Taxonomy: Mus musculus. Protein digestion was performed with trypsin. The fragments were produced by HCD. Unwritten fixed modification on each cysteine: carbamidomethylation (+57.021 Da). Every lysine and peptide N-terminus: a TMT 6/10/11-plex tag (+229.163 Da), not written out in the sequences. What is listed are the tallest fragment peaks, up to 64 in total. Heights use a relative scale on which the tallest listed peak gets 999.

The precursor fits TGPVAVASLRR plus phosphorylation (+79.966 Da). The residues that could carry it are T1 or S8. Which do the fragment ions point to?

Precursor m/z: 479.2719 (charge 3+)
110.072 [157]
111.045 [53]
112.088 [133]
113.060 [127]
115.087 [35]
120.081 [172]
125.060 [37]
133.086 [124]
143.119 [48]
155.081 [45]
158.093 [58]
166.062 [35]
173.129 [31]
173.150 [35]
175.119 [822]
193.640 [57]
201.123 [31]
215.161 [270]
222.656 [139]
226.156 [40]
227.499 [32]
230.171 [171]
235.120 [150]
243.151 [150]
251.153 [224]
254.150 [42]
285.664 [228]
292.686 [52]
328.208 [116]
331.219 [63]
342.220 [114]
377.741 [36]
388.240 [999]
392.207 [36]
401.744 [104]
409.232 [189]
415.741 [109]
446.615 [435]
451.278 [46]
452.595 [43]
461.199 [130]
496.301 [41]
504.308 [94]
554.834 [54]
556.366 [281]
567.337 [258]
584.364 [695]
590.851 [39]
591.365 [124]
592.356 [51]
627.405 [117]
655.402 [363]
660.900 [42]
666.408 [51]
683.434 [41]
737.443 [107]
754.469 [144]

The fragment evidence, b2 at 388.240 and b5 at 655.402, agrees with S8 but not with T1. TGPVAVAS[+79.9663]LRR, modified at S8.

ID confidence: near certain, 99%
Fragment assignments:
388.240 b2
175.119 y1
584.364 b4
446.615 prec-H3PO4³⁺
655.402 b5
556.366 a4
230.171 tag ion
754.469 b6
222.656 y3²⁺
112.088 imm. R-NH3
627.405 a5
342.220 y6-H3PO4²⁺
504.308 y10-H3PO4²⁺
331.219 b1
158.093 y1-NH3
292.686 y5-H3PO4²⁺
155.081 int GP
254.150 int GPV
683.434 y6-H3PO4
377.741 y7-H3PO4²⁺